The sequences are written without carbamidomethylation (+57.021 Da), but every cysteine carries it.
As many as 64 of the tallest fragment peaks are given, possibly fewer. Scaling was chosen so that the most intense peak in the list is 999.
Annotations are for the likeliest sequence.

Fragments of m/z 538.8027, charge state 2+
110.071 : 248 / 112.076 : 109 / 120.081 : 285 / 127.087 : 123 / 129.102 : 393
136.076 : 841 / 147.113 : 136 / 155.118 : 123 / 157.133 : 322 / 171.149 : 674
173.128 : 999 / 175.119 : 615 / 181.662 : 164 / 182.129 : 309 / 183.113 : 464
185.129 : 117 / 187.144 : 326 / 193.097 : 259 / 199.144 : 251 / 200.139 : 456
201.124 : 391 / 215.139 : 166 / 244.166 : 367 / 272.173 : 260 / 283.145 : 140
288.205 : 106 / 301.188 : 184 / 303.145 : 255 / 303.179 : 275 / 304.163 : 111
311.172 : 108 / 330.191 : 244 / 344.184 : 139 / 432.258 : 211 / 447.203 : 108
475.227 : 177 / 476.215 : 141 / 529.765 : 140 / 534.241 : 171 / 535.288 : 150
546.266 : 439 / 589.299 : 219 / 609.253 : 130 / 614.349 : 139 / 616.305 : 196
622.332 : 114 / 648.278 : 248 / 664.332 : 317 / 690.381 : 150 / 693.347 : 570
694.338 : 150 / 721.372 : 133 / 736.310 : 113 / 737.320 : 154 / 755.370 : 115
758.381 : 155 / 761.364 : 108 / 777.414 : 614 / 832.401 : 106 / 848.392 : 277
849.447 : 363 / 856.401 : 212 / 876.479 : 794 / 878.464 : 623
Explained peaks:
147.113: y_1
244.166: y_2
535.288: y_4
664.332: y_5
777.414: y_6
878.464: y_7
199.144: b_2
129.102: y_1-H2O
171.149: a_2
344.184: int TLE
136.076: Imm-Y
Sequences that fit:
1. VVTLEYQPK, probability 99%
Bond coverage: 6 of 8 | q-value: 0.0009 | From protein: Catechol O-methyltransferase (Rv0187, O07431) | Position in protein: 88-96 | Residues whose order the peaks leave open: Y6-Q7

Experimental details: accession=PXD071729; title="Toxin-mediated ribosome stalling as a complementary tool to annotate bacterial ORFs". Organism(s): Mycobacterium tuberculosis H37Rv. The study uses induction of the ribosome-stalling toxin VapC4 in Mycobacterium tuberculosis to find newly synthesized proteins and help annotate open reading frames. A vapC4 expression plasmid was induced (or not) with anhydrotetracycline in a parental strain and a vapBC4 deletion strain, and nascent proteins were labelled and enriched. The peptides result from digestion with trypsin. Instrument | Orbitrap Eclipse.